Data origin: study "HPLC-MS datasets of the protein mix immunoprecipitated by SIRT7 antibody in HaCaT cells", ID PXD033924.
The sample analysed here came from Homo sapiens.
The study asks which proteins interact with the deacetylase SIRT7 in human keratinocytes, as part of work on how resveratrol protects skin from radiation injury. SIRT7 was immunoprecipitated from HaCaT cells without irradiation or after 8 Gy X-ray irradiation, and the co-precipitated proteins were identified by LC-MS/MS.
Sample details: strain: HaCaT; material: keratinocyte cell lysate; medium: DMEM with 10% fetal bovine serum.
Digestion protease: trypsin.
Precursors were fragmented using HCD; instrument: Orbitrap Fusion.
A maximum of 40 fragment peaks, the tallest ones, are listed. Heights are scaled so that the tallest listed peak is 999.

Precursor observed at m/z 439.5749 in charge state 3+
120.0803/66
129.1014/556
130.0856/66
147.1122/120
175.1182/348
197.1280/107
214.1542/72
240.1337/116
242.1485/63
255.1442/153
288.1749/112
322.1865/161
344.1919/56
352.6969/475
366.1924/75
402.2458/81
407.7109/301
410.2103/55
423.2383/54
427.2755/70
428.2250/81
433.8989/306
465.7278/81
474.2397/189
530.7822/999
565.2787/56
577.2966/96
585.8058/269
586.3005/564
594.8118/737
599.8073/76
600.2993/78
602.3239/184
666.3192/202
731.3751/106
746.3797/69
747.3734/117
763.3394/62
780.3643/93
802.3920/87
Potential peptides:
  KQLQDEMLRR (very high)
Elemental formula: C54H97N19O17S; Theoretical neutral mass: 1315.7031 Da; Bond coverage: 7 of 9; Order taken from the database: M7-R9
Peak identities:
b2-H2O 2+	120.0803
y1	175.1182
internal QL-CO	214.1542
b2-NH3	240.1337
internal QL	242.1485
y4 2+	288.1749
y5 2+	352.6969
y6 2+	410.2103
y3-NH3	427.2755
precursor-NH3 3+	433.8989
y7-NH3 2+	465.7278
y7 2+	474.2397
y8 2+	530.7822
y9-H2O 2+	585.8058
y9-NH3 2+	586.3005
y9 2+	594.8118
y6-NH3	802.3920